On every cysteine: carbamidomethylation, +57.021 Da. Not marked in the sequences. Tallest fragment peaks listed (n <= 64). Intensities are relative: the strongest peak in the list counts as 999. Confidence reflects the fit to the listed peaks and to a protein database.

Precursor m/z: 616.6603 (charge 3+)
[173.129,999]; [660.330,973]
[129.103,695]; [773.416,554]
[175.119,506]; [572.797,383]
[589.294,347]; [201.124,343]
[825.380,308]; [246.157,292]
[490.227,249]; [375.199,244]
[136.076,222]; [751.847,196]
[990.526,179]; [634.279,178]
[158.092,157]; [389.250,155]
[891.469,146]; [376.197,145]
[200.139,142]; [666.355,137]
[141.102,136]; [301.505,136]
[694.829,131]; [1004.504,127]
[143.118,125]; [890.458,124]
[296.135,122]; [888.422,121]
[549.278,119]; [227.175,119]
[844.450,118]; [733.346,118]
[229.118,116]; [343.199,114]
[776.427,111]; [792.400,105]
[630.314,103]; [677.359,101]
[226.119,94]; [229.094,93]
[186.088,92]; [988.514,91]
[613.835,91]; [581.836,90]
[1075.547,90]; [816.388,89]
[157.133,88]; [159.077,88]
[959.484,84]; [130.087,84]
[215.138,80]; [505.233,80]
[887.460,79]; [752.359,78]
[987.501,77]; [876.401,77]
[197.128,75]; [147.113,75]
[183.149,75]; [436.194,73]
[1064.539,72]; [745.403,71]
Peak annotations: 175.119 [y1 +R], 246.157 [y2 +A], 375.199 [y3 +E], 490.227 [y4 +D], 589.294 [y5 +V], 660.330 [y6 +A], 773.416 [y7 +L], 844.450 [y8 +A], 200.139 [b2 +AK], 677.359 [b7], 776.427 [b8 +V], 890.458 [b9 +N], 1004.504 [b10 +N], 1075.547 [b11 +A], 158.092 [y1-17], 141.102 [b3-18^2+], 987.501 [b10-17], 136.076 [imm(Y)]
Putative peptide: AKVTGGYVNNALAVDEAR
Certainty: near certain
Alternative assignments: none
Calculated monoisotopic mass: 1846.9537 Da | Precursor mass error: +2.9 ppm | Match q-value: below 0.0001 | Stretches of unproven order: A1-K2, V3-Y7

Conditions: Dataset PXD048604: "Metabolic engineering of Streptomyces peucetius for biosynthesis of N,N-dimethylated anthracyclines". Sample: Streptomyces peucetius subsp. caesius. Digestion: trypsin. Setup: Q Exactive HF, HCD.